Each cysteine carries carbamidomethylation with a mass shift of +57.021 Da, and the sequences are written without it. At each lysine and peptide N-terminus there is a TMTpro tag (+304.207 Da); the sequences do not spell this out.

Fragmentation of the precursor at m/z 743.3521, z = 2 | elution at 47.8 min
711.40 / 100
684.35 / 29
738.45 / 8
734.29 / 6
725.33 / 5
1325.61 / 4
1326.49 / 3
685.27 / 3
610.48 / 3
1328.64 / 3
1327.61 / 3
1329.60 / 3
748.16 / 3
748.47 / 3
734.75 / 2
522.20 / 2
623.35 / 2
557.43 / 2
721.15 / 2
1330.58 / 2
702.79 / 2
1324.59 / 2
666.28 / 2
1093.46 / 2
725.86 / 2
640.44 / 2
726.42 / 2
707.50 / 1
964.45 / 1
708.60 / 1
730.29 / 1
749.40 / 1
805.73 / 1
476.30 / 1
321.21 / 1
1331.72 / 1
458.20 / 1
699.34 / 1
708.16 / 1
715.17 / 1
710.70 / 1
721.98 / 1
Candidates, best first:
- GNFDPEEM(+15.99)AR - high, 90%
Modifications: oxidation on M8
Error: +0.4 ppm
Matched intensity: 11%
Bond coverage: 3 of 9
Species: Streptomyces formicae
Ions assigned:
522.20  y4
623.35  b3
721.15  b4-NH3
721.98  b4-NH3 iso1
734.29  precursor-H2O++
738.45  b4
748.16  y6

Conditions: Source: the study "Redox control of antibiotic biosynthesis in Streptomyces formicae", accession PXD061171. Sample organism: Streptomyces formicae. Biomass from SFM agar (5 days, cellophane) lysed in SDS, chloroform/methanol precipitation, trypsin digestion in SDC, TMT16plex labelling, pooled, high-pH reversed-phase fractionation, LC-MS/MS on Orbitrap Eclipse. The sample: material: whole-cell biomass; medium: SFM agar; time: 5 days growth. Cleavage enzyme: trypsin. Spectra from Orbitrap Eclipse, fragmentation method CID. Fragments were measured at unit resolution, so match them within 0.5 m/z.